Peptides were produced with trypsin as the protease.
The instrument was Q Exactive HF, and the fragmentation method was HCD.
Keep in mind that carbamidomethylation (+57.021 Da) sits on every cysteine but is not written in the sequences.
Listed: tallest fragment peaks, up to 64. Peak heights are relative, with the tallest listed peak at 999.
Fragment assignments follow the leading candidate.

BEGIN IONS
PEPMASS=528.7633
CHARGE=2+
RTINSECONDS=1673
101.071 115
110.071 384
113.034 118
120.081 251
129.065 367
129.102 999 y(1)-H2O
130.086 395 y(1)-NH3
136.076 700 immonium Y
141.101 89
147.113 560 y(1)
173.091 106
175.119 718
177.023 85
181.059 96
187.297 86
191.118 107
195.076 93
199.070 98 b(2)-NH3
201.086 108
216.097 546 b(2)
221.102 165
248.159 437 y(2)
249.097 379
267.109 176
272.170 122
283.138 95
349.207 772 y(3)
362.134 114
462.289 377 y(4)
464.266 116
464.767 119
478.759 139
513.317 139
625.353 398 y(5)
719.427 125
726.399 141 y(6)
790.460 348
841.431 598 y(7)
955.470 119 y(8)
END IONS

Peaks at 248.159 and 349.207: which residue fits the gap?
Difference 101.048, in line with threonine (T) (residue mass 101.048).

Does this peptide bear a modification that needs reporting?
None.

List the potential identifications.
{"TNDTYLTTK": "99%"}

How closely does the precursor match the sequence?
The error is -1.4 ppm relative to the theoretical m/z of 528.7640.